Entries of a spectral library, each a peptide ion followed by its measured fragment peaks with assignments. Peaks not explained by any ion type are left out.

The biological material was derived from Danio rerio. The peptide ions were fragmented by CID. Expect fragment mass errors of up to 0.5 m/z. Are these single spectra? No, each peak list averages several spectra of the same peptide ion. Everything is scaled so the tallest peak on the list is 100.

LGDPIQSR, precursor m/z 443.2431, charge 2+
m/z 171.0 I 12 = b(2)
m/z 262.0 I 9 = y(2)
m/z 286.2 I 42 = b(3)
m/z 300.6 I 22 = y(5) 2+
m/z 358.2 I 27 = y(6) 2+
m/z 386.8 I 6 = y(7) 2+
m/z 390.2 I 15 = y(3)
m/z 434.4 I 7 = parent-H2O 2+
m/z 496.2 I 6 = b(5)
m/z 503.4 I 8 = y(4)
m/z 600.4 I 100 = y(5)
m/z 601.4 I 35 = y(5) isotope
m/z 607.4 I 6 = b(6)-NH3
m/z 624.2 I 8 = b(6)
m/z 715.4 I 23 = y(6)
m/z 716.4 I 11 = y(6) isotope
m/z 772.4 I 18 = y(7)
Match confidence: 99%

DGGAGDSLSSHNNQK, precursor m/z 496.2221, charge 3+
m/z 173.0 I 4 = b(2)
m/z 230.0 I 10 = b(3)
m/z 283.0 I 5 = b(4)-H2O
m/z 301.0 I 10 = b(4)
m/z 407.8 I 5 = y(7) 2+
m/z 464.2 I 3 = y(8) 2+
m/z 490.4 I 24 = parent-H2O 3+
m/z 507.8 I 17 = y(9) 2+
m/z 565.4 I 10 = y(10) 2+
m/z 593.8 I 100 = y(11) 2+
m/z 629.4 I 19 = y(12) 2+
m/z 657.8 I 26 = y(13) 2+
m/z 686.4 I 2 = y(14) 2+
Match confidence: 99%